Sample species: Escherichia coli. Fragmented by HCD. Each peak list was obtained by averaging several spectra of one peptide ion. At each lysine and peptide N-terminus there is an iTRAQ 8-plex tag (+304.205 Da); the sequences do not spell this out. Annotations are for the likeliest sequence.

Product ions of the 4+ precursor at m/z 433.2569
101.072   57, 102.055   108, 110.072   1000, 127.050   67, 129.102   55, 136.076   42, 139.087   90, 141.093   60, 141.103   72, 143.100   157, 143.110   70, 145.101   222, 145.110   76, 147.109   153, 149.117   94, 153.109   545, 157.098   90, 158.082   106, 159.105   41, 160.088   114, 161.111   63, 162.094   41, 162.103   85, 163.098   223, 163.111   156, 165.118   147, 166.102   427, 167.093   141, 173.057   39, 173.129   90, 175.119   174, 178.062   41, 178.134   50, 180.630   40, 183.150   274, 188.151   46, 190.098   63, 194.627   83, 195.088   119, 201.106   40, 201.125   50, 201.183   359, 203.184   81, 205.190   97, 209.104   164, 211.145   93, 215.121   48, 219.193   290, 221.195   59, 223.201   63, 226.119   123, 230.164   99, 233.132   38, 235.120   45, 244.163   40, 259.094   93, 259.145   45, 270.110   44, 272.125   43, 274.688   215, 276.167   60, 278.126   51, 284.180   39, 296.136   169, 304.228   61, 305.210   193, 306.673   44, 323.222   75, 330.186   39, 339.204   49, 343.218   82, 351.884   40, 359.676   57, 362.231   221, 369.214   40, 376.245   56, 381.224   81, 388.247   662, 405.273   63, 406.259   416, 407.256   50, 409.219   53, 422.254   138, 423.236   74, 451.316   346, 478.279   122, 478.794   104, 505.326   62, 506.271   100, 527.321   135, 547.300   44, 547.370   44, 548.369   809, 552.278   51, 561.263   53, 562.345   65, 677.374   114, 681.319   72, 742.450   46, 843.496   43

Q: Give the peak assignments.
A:
110.07 → immonium H
548.37 → y2
406.26 → b1
451.32 → y1
274.69 → y2²⁺
305.21 → whole tag
296.14 → internal TGH
422.25 → y5²⁺
527.32 → y7²⁺
677.37 → b4
478.79 → y6²⁺
506.27 → internal PLTGH
343.22 → y3²⁺
562.35 → b3
505.33 → b2
409.22 → internal LTGH
278.13 → internal TGH-H2O
407.26 → b1 M+1
742.45 → y4
270.11 → internal GDP
272.13 → internal VGD
843.50 → y5
351.88 → y7³⁺
369.21 → internal PLTG

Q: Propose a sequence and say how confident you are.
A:
1. TVGDPLTGHPK: confident, 99%

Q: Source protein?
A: Gamma-aminobutyraldehyde dehydrogenase (patD, P77674), residues 206 to 216.

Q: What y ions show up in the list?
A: y1, y2, y3, y4, y5, y6 and y7.